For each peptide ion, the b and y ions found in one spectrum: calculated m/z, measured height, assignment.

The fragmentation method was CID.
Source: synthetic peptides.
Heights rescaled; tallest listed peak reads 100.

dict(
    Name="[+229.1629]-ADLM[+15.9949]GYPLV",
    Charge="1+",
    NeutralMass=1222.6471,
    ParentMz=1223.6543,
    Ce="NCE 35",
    mz=[416.23, 529.32, 676.35, 733.38, 808.43, 896.44, 993.49, 1106.58],
    intensity=[10, 7, 7, 10, 1, 100, 3, 29],
    label=["b2", "b3", "b4", "b5", "y7", "b6", "b7", "b8"]
)

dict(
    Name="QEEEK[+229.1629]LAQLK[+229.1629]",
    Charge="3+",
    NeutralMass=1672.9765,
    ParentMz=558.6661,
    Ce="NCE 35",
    mz=[258.11, 309.21, 344.73, 376.28, 387.15, 401.27, 437.23, 489.36, 493.77, 516.19, 529.29, 579.90, 593.32, 617.42, 644.42, 649.86, 688.46, 708.94, 773.47, 801.54],
    intensity=[3, 17, 3, 93, 3, 7, 13, 73, 37, 17, 87, 10, 33, 100, 10, 27, 40, 20, 7, 7],
    label=["b2", "y3^2", "y4^2", "y1", "b3", "y5^2", "b5^2", "y2", "b6^2", "b4", "b7^2", "y6^2", "b8^2", "y3", "y7^2", "b9^2", "y4", "y8^2", "y9^2", "y5"]
)

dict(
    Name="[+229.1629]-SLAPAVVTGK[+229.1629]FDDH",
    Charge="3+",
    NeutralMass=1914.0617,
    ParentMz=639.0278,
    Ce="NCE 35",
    mz=[271.10, 386.13, 430.29, 445.73, 474.24, 501.32, 524.77, 533.20, 574.30, 623.84, 669.41, 691.94, 707.88, 743.40, 765.48, 768.48, 799.94, 822.99, 867.55, 880.50, 890.46, 947.48, 968.60, 1025.62, 1048.53, 1147.59],
    intensity=[9, 8, 1, 9, 16, 15, 40, 11, 18, 24, 23, 31, 4, 2, 16, 33, 3, 65, 12, 100, 6, 14, 5, 1, 17, 2],
    label=["y2", "y3", "b2", "y5^2", "y6^2", "b3", "y7^2", "y4", "y8^2", "y9^2", "b5", "b10^2", "y11^2", "y12^2", "b11^2", "b6", "y13^2", "b12^2", "b7", "b13^2", "y5", "y6", "b8", "b9", "y7", "y8"]
)

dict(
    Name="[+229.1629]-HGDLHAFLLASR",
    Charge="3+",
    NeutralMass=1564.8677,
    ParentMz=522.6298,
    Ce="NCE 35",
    mz=[175.12, 262.15, 333.19, 367.23, 395.21, 430.73, 446.27, 457.76, 504.27, 514.31, 539.28, 559.36, 560.81, 571.82, 617.35, 652.36, 652.87, 696.39, 706.42, 777.46, 789.42],
    intensity=[2, 2, 8, 1, 41, 37, 15, 20, 28, 63, 100, 17, 18, 2, 7, 24, 8, 3, 41, 50, 1],
    label=["y1", "y2", "y3", "b1", "b5^2", "b6^2", "y4", "y8^2", "b7^2", "y9^2", "b3", "y5", "b8^2", "y10^2", "b9^2", "b4", "b10^2", "b11^2", "y6", "y7", "b5"]
)

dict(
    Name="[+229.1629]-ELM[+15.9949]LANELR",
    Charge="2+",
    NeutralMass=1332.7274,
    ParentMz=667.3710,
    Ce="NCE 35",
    mz=[288.20, 358.21, 359.21, 417.25, 472.30, 531.29, 602.33, 619.33, 715.41, 732.42, 803.45, 862.45, 917.50, 975.53, 1046.54, 1159.62],
    intensity=[100, 3, 28, 3, 18, 6, 9, 9, 13, 12, 16, 7, 9, 15, 71, 17],
    label=["y2", "y6^2", "b1", "y3", "b2", "y4", "y5", "b3", "y6", "b4", "b5", "y7", "b6", "y8", "b7", "b8"]
)

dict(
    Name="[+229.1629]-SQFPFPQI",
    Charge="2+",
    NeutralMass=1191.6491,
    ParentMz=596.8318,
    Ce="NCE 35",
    mz=[260.16, 357.21, 445.26, 504.28, 592.33, 689.38, 748.40, 836.45, 933.50, 1061.56],
    intensity=[1, 78, 8, 2, 6, 1, 2, 100, 1, 2],
    label=["y2", "y3", "b2", "y4", "b3", "b4", "y6", "b5", "b6", "b7"]
)

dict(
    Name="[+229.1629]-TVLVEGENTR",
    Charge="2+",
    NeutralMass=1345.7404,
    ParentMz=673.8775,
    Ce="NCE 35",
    mz=[276.17, 288.64, 331.22, 390.21, 402.70, 430.29, 459.24, 508.77, 519.25, 543.37, 576.27, 642.44, 705.32, 771.48, 804.38, 828.50, 917.47, 957.55, 1016.54, 1071.59, 1172.64],
    intensity=[9, 4, 41, 33, 14, 46, 6, 3, 7, 65, 93, 100, 30, 98, 44, 15, 54, 51, 47, 19, 19],
    label=["y2", "y5^2", "b1", "y3", "y7^2", "b2", "y8^2", "y9^2", "y4", "b3", "y5", "b4", "y6", "b5", "y7", "b6", "y8", "b7", "y9", "b8", "b9"]
)

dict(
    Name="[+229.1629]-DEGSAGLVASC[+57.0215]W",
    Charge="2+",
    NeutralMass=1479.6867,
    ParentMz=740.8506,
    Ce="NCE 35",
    mz=[345.20, 365.13, 452.16, 474.24, 523.20, 531.26, 618.29, 622.27, 689.33, 746.35, 792.37, 859.44, 863.41, 950.44, 958.50, 1007.46, 1029.54, 1116.57, 1136.50, 1276.60],
    intensity=[3, 25, 28, 4, 56, 4, 9, 44, 15, 2, 10, 55, 6, 2, 100, 3, 65, 29, 1, 7],
    label=["b1", "y2", "y3", "b2", "y4", "b3", "b4", "y5", "b5", "b6", "y7", "b7", "y8", "y9", "b8", "y10", "b9", "b10", "y11", "b11"]
)

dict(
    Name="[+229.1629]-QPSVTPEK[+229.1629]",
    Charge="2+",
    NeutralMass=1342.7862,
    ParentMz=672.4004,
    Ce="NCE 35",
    mz=[358.23, 376.28, 493.79, 505.32, 542.31, 602.37, 641.38, 703.42, 742.43, 802.49, 889.52, 968.53, 986.57],
    intensity=[52, 16, 2, 2, 5, 37, 18, 18, 14, 6, 4, 11, 100],
    label=["b1", "y1", "y7^2", "y2", "b3", "y3", "b4", "y4", "b5", "y5", "y6", "b7", "y7"]
)

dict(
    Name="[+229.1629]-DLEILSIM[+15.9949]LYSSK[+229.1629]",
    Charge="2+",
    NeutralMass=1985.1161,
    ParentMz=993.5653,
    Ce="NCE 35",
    mz=[345.20, 376.28, 458.28, 463.31, 550.34, 587.32, 700.41, 713.40, 813.49, 821.47, 826.49, 900.52, 973.52, 1013.61, 1086.61, 1160.64, 1173.64, 1273.73, 1286.72, 1399.81, 1436.79, 1528.85, 1610.85, 1641.93],
    intensity=[22, 26, 19, 19, 41, 81, 78, 41, 100, 7, 37, 44, 30, 19, 15, 15, 41, 11, 30, 15, 7, 7, 4, 4],
    label=["b1", "y1", "b2", "y2", "y3", "b3", "b4", "y4", "b5", "y12^2", "y5", "b6", "y6", "b7", "y7", "b8", "y8", "b9", "y9", "y10", "b10", "y11", "b12", "y12"]
)

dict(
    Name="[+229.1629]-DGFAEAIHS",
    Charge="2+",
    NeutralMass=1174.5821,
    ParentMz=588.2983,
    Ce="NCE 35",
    mz=[243.11, 345.20, 356.19, 402.22, 416.20, 427.23, 535.78, 549.29, 556.27, 620.32, 627.31, 749.37, 774.38, 820.40, 831.40, 933.49],
    intensity=[19, 5, 2, 1, 1, 5, 49, 5, 9, 5, 2, 17, 1, 34, 3, 100],
    label=["y2", "b1", "y3", "b2", "y8^2", "y4", "b8^2", "b3", "y5", "b4", "y6", "b5", "y7", "b6", "y8", "b7"]
)